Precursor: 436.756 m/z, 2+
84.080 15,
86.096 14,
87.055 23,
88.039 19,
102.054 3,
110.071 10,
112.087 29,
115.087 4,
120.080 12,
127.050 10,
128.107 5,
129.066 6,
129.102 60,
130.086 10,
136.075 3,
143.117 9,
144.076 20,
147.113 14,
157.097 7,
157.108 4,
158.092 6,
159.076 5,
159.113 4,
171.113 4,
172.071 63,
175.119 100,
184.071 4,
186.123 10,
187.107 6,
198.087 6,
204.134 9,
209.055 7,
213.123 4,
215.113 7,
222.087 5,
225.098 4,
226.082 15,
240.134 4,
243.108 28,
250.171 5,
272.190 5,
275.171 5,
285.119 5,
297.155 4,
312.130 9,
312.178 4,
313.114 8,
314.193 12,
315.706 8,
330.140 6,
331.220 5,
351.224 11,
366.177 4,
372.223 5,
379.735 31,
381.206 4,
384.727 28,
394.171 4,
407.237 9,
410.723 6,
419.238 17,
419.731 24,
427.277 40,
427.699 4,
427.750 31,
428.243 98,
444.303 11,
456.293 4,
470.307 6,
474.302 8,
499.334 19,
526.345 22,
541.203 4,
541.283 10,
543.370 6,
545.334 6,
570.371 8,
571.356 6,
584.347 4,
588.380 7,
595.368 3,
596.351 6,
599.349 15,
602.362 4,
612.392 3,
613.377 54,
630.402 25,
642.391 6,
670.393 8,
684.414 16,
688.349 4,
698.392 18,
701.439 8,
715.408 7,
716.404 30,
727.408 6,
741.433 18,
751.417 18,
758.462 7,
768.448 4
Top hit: NGASVLRR
Posterior probability: 0.99
Chemical formula: C35H65N15O11
Calculated monoisotopic mass: 871.4988 Da
Intensity explained: 59%
Protein: Uncharacterized protein (CTI18_03575, A0A2G8IAC2)
Residues: 425-432
Observed mass: 871.497 Da
Annotated peaks: y1+ at 175.119 | y2+ at 331.220 | y3+ at 444.303 | y4+ at 543.370 | y4++ at 272.190 | y5+ at 630.402 | y5++ at 315.706 | y6+ at 701.439 | y6++ at 351.224 | y7+ at 758.462 | y7++ at 379.735 | b2+ at 172.071 | b3+ at 243.108 | b4+ at 330.140 | b7+ at 698.392 | y1-H2O+ at 157.108 | y1-NH3+ at 158.092 | y2-NH3+ at 314.193 | y3-NH3+ at 427.277 | y4-NH3+ at 526.345 | y5-H2O+ at 612.392 | y5-NH3+ at 613.377 | y6-NH3+ at 684.414 | y7-NH3+ at 741.433 | b3-H2O+ at 225.098 | b3-NH3+ at 226.082 | b4-H2O+ at 312.130 | b4-NH3+ at 313.114 | a1+ at 87.055 | a2+ at 144.076 | a3+ at 215.113 | precursor-H2O++ at 427.750 | precursor-NH3++ at 428.243 | int(GA) at 129.066 | int(AS) at 159.076 | int(SV-CO) at 159.113 | int(SV) at 187.107 | int(SVLR) at 456.293 | imm(L/I) at 86.096 | imm(R-NH3) at 112.087
Probably co-isolated: RTLVEAGK/2 at m/z 437.26, with y1+ at 147.113 | y2+ at 204.134 | y3+ at 275.171 | b4+ at 470.307 | b5+ at 599.349 | b7+ at 727.408

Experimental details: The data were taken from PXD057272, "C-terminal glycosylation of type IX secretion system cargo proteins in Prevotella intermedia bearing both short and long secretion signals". Species of origin: Prevotella intermedia ATCC 25611 = DSM 20706. Proteins were digested with trypsin. MS/MS acquired on Orbitrap Fusion Lumos.